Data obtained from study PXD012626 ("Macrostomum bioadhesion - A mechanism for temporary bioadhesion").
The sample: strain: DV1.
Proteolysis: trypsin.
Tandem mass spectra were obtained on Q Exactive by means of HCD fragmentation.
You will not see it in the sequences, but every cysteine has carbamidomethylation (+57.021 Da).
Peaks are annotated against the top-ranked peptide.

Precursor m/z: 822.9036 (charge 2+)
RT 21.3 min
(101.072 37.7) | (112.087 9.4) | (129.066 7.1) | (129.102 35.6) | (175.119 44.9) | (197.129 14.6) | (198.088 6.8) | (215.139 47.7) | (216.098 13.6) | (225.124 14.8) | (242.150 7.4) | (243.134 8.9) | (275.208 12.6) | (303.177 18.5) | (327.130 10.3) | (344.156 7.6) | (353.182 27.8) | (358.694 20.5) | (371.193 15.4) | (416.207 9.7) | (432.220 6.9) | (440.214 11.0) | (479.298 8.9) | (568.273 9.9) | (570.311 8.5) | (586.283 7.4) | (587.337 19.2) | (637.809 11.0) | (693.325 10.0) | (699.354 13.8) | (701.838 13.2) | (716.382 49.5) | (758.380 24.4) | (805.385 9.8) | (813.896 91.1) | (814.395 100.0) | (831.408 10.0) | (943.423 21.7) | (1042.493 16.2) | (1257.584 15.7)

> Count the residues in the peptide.
Peptide length = 13 residues.

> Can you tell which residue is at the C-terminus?
Arginine, R.

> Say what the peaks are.
y1 +R = 175.119, y2 +Q = 303.177, y4 +QR = 587.337, y5 +E = 716.382, y6 +D = 831.408, y6++ = 416.207, y10++ = 637.809, y11++ +Q = 701.838, y12++ +I = 758.380, b2 +EI = 243.134, b3 +Q = 371.193, b5 +SQ = 586.283, b7 +VE = 814.395, y4-NH3 = 570.311, y5-NH3 = 699.354, y7-NH3 = 943.423, y8-NH3 = 1042.493, y10-NH3 = 1257.584, y11-NH3++ = 693.325, b2-H2O = 225.124, b3-H2O = 353.182, b4-H2O = 440.214, b5-H2O = 568.273, a2 = 215.139, p-H2O++ = 813.896, int(QS-H2O) = 198.088, int(QS) = 216.098, int(IQ) = 242.150, int(QSQ) = 344.156, imm Q = 101.072, imm R-NH3 = 112.087

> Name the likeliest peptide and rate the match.
EIQSQVEDEQRQR
Probability: 99%
Could also be: none in contention